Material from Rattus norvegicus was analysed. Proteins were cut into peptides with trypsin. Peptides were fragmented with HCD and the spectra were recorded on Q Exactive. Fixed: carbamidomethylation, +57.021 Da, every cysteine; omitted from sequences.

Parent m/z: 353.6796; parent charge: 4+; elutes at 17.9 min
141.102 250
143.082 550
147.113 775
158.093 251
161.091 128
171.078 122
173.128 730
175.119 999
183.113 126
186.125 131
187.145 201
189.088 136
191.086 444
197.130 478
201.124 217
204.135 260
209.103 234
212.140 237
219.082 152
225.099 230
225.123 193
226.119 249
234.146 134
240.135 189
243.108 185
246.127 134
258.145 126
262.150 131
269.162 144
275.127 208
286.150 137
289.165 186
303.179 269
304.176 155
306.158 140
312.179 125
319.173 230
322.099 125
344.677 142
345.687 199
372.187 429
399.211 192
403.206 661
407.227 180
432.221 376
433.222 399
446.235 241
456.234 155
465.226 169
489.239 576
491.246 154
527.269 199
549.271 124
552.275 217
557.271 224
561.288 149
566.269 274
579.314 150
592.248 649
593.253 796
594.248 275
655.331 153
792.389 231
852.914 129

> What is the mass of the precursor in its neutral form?
The calculation (m/z − 1.00728) × 4 returns 1410.689 Da.

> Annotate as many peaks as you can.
{"175.119": "y(1)", "262.150": "y(2)", "319.173": "y(3)", "456.234": "y(4)", "527.269": "y(5)", "655.331": "y(6)", "792.389": "y(7)", "465.226": "y(8)^2", "549.271": "y(10)^2", "433.222": "y(12)^3", "158.093": "y(1)-NH3"}

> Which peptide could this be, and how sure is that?
GGSLPAHHQAHGSR (0.99)

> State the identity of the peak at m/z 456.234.
Assignment for m/z 456.234: y(4), i.e. the last 4 residues (HGSR), charge 1+.

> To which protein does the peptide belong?
Heparan sulfate proteoglycan 2 (Hspg2, F1LTJ5), residues 2780 to 2793.

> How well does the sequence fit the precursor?
Compared with the calculated m/z (353.6789), the error amounts to +2.0 ppm.

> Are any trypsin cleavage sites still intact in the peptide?
No site was missed.